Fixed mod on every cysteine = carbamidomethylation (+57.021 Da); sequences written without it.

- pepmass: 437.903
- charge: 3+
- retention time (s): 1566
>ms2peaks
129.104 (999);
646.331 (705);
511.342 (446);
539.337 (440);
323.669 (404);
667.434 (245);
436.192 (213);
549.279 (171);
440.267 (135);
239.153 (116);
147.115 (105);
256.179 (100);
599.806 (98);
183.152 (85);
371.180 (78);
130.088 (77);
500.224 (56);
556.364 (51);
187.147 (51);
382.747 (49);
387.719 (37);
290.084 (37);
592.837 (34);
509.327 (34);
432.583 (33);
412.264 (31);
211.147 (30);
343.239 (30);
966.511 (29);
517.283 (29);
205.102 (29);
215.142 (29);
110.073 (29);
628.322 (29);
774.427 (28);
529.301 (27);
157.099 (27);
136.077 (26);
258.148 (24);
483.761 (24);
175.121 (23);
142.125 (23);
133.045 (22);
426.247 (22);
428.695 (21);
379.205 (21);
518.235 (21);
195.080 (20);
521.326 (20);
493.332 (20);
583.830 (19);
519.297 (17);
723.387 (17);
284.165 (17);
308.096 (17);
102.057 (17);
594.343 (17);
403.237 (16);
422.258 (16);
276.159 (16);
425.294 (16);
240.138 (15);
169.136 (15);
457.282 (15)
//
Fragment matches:
- y1 +K, 147.115
- y3 +PV, 343.239
- y4 +N, 457.282
- y5 +H, 594.343
- y6 +E, 723.387
- y7 2+ +K, 426.247
- y8 +D, 966.511
- y8 2+, 483.761
- y9 2+ +M, 549.279
- y10 2+ +T, 599.806
- b2 +IT, 215.142
- y1-H2O, 129.104
- y1-NH3, 130.088
- a2, 187.147
- imm. E, 102.057
- imm. H, 110.073
Best hit: ITMDKEHNPVK (prob. 90%)
Mods: none; Calculated monoisotopic mass: 1310.6653 Da; Bonds covered: 9 of 10; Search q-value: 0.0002; Precursor neutral mass: 1310.687 Da
Likely co-fragmented peptide: VRPSVKPICEK, 3+, precursor 438.26. Ions: b2 256.179, y2 276.159, y3 436.192, b4 440.267, b5 539.337, y5 646.331, b6 667.434, y6 774.427

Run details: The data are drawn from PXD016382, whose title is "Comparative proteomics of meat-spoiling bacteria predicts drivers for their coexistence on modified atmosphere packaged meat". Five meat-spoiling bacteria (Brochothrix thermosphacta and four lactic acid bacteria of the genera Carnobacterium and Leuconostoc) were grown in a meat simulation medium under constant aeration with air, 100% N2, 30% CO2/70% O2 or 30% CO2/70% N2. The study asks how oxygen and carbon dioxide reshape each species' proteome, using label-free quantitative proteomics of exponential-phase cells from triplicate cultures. Protease used: trypsin. Fragmentation by HCD; spectra measured on Q Exactive HF-X.